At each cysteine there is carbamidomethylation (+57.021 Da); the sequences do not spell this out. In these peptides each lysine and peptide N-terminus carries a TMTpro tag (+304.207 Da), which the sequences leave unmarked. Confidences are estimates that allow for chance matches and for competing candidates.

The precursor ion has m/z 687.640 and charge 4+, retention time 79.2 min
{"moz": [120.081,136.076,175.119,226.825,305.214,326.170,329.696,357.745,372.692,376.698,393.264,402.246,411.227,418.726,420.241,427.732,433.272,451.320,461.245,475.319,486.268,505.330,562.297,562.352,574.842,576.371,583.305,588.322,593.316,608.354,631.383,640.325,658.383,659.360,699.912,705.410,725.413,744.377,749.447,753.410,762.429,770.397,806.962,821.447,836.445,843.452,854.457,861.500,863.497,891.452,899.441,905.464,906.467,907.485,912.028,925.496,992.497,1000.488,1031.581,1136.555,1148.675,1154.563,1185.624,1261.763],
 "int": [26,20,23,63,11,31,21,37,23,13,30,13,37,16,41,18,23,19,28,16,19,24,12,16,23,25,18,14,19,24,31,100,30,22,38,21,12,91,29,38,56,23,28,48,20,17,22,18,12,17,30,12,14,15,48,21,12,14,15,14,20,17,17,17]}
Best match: N(+0.98)YGITAPIDVHLMVKPVDR, 0.99
Modifications: deamidation on N1 | Elemental formula: C112[13C]14H205N27[15N]4O34S | Matched intensity: 41% | Neutral mass: 2746.531 Da
Marked peaks: 640.33 -> b3+, 912.03 -> y13++, 420.24 -> b1+, 753.41 -> b4+, 699.91 -> y9++, 326.17 -> int(PID), 631.38 -> y8++, 749.45 -> y10++, 806.96 -> y11++, 608.35 -> y13+++, 574.84 -> y7++, 175.12 -> y1+, 854.46 -> b5+, 925.50 -> b6+, 1148.68 -> y7+, 836.45 -> b5-H2O+, 136.08 -> immonium Y, 486.27 -> y4+, 583.31 -> b2+, 1261.76 -> y8+, 907.49 -> b6-H2O+, 863.50 -> y12++, 562.30 -> int(PIDVH), 725.41 -> a4+, 305.21 -> cleaved tag

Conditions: The protease used was trypsin. MS/MS acquired on Orbitrap Fusion Lumos.